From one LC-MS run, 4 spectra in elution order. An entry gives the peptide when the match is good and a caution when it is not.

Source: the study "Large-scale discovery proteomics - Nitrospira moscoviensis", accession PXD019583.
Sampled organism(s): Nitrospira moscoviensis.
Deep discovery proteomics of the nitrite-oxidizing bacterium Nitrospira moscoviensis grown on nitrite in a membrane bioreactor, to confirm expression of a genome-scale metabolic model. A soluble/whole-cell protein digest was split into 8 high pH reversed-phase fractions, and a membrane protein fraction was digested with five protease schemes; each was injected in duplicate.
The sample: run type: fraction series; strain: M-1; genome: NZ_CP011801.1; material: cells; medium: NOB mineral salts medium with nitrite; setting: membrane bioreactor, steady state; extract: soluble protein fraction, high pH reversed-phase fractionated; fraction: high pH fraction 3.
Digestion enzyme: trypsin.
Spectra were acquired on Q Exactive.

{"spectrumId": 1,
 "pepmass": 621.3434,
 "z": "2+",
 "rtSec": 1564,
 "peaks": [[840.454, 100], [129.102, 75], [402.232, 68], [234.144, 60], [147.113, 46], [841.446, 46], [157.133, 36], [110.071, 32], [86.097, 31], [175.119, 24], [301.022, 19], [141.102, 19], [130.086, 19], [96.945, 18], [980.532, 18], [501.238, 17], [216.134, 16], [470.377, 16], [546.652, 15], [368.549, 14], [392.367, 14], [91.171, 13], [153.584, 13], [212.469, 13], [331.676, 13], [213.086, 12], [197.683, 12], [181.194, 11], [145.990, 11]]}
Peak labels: 147.113 (y1 +K), 234.144 (y2 +S), 402.232 (y4 +PA), 840.454 (b8), 129.102 (y1-H2O), 130.086 (y1-NH3), 216.134 (y2-H2O), 157.133 (a2), 213.086 (DP internal), 86.097 (immonium L/I)
Proposed peptides:
- ALEALRADPASK, 75%
Precursor neutral mass: 1240.672 Da

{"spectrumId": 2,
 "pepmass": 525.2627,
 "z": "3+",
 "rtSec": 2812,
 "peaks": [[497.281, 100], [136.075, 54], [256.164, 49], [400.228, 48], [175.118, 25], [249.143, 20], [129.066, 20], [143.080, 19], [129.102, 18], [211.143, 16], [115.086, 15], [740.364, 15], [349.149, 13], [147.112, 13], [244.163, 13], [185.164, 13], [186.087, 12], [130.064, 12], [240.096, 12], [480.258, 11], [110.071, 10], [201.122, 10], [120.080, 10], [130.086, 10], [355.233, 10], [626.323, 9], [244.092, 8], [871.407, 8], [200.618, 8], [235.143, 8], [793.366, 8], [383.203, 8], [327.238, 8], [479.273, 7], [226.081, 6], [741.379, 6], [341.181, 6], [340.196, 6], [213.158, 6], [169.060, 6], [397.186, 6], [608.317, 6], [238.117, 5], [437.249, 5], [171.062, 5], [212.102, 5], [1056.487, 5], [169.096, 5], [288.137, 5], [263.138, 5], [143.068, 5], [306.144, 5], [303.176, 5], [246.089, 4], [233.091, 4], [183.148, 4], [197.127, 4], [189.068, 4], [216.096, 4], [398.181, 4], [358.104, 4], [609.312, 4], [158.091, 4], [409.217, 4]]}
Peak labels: 175.118 (y1 +R), 303.176 (y3 +GA), 400.228 (y4 +P), 200.618 (y4^2), 497.281 (y5 +P), 249.143 (y5^2), 626.323 (y6 +E), 740.364 (y7 +N), 871.407 (y8 +M), 1056.487 (y10 +GQ), 143.080 (b2 +AA), 256.164 (b3 +L), 355.233 (b4 +V), 158.091 (y1-NH3), 383.203 (y4-NH3), 480.258 (y5-NH3), 608.317 (y6-H2O), 115.086 (a2), 327.238 (a4), 129.066 (GA internal), 185.164 (LV-CO internal), 186.087 (GQ internal), 213.158 (LV internal), 216.096 (NE-CO internal), 226.081 (NE-H2O internal), 235.143 (VY-CO internal), 244.092 (NE internal), 246.089 (MN internal), 263.138 (VY internal), 349.149 (YGQ internal), 136.075 (immonium Y)
Proposed peptides:
- AALVYGQMNEPPGAR, 99%
Mods: none
Theoretical neutral mass: 1572.7719 Da
Mass error: -3.5 ppm
Bond coverage: 11 of 14
Precursor neutral mass: 1572.766 Da

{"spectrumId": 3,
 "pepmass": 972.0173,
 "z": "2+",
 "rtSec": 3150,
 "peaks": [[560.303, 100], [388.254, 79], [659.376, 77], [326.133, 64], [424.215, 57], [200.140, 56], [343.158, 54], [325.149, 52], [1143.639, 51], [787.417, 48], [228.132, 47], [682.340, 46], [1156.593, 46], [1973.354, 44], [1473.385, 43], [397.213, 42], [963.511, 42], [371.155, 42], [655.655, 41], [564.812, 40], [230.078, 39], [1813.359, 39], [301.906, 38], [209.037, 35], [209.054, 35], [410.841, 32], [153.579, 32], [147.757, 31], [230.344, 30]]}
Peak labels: 388.254 (y4), 560.303 (y6 +GD), 659.376 (y7 +V), 787.417 (y8 +Q), 1143.639 (y12), 228.132 (b2 +QV), 343.158 (b3 +D), 325.149 (b3-H2O), 326.133 (b3-NH3), 424.215 (b4-H2O), 682.340 (b6-NH3), 200.140 (a2), 963.511 (parent-NH3^2), 230.078 (GDG internal)
Proposed peptides:
- QVDVKETGSVIQVGDGIAK, 90%
Mods: none
Theoretical neutral mass: 1942.0371 Da
Mass error: -8.8 ppm
Bond coverage: 7 of 18
Precursor neutral mass: 1942.020 Da

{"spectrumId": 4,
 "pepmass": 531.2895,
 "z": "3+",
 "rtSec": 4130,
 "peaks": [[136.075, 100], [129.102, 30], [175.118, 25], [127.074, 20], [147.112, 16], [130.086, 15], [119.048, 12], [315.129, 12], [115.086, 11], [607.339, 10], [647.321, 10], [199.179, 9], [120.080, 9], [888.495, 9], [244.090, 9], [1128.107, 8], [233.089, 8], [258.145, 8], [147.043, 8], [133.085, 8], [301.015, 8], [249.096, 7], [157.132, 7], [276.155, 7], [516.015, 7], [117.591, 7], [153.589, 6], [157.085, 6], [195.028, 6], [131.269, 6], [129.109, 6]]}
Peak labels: 147.112 (y1 +K), 276.155 (y2 +E), 647.321 (y5 +ELE), 888.495 (y7 +IK), 129.102 (y1-H2O), 130.086 (y1-NH3), 258.145 (y2-H2O), 315.129 (NEA internal), 136.075 (immonium Y)
Proposed peptides:
- YNEALLIKELEEK, 90%
Mods: none
Theoretical neutral mass: 1590.8505 Da
Mass error: -2.4 ppm
Bond coverage: 4 of 12
Precursor neutral mass: 1590.847 Da